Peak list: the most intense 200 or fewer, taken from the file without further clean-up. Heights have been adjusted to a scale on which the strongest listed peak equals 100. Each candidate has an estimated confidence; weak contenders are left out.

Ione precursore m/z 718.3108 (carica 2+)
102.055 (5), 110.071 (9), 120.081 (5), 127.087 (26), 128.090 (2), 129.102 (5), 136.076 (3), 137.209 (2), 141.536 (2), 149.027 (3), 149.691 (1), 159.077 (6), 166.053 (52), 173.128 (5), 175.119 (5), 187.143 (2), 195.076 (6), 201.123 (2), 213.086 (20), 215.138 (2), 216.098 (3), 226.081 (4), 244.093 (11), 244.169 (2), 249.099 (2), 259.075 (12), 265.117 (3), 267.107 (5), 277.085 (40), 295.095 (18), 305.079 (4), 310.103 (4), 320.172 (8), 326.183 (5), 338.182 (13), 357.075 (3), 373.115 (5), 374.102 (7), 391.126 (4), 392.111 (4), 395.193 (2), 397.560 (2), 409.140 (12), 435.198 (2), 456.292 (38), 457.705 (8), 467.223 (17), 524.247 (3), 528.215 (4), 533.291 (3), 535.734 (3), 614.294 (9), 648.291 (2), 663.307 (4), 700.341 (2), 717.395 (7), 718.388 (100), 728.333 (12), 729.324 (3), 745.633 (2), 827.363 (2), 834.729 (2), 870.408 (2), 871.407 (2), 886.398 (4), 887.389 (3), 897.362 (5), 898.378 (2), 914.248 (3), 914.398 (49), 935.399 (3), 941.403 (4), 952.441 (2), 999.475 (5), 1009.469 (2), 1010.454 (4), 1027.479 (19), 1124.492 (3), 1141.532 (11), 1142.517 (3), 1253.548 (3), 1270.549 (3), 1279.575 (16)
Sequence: SLHEFNE[Carbamidomethyl]LNEM[Oxidation] (90%)
Molecular formula: C60H90N16O23S
Monoisotopic mass: 1434.6085 Da
Matched intensity: 50%
Cleavages seen: 9 of 10
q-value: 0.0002
Order not shown by the fragments: S1-L2
Annotation: 166.053 is y_1; 295.095 is y_2; 409.140 is y_3; 201.123 is b_2; 338.182 is b_3; 467.223 is b_4; 614.294 is b_5; 728.333 is b_6; 914.398 is b_7; 457.705 is b_7++; 1027.479 is b_8; 1141.532 is b_9; 1270.549 is b_10; 277.085 is y_2-H2O; 391.126 is y_3-H2O; 392.111 is y_3-NH3; 320.172 is b_3-H2O; 897.362 is b_7-NH3; 1009.469 is b_8-H2O; 1010.454 is b_8-NH3; 1124.492 is b_9-NH3; 1253.548 is b_10-NH3; 173.128 is a_2; 700.341 is a_6; 886.398 is a_7; 216.098 is int NE-CO; 226.081 is int NE-H2O; 244.093 is int NE; 249.099 is int HE-H2O; 267.107 is int HE; 528.215 is int HEFN; 102.055 is Imm-E; 110.071 is Imm-H; 120.081 is Imm-F

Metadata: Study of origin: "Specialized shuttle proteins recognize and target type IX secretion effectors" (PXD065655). Biological source: Flavobacterium johnsoniae. Recorded for this sample: strain: CJ1827 (streptomycin-resistant derivative of ATCC 17061); material: cell lysate; medium: Casitone Yeast Extract (CYE); extract: anti-GFP co-immunoprecipitation after DSSO cross-linking. Protein digestion was performed with trypsin. Instrument of acquisition: Q Exactive Plus. Fragments with a clear isotope pattern were recalculated as singly charged ions.